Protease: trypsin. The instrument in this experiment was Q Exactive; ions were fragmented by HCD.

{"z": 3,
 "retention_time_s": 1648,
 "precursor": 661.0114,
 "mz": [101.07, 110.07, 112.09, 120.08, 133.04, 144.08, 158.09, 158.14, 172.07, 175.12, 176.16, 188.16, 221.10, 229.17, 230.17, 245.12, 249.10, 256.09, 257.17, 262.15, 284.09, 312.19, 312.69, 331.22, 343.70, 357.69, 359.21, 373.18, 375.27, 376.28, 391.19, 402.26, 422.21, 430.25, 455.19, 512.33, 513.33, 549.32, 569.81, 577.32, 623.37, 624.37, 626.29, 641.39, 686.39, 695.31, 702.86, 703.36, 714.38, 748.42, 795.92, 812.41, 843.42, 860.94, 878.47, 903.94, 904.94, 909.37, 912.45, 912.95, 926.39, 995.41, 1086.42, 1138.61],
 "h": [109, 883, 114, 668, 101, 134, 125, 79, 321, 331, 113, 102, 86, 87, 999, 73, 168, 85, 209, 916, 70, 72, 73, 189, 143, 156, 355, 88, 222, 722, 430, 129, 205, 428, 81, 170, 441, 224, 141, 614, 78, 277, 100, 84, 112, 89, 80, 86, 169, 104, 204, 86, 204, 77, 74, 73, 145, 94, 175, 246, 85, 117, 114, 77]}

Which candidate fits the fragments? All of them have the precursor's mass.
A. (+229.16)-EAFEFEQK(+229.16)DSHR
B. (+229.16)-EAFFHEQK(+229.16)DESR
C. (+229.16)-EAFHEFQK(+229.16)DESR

Best fit: C

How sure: 0.99
Interpreted peaks:
mz,ion
175.12,y1
262.15,y2
391.19,y3
1138.61,y7
569.81,y7(2+)
702.86,y9(2+)
359.21,b1
430.25,b2
577.32,b3
714.38,b4
357.69,b4(2+)
843.42,b5
422.21,b5(2+)
795.92,b9(2+)
158.09,y1-NH3
245.12,y2-NH3
373.18,y3-H2O
331.22,a1
402.26,a2
549.32,a3
686.39,a4
748.42,int FQK(+229.16)D
101.07,immonium Q
110.07,immonium H
112.09,immonium R-NH3
120.08,immonium F
230.17,whole tag
703.36,y9(2+) M+1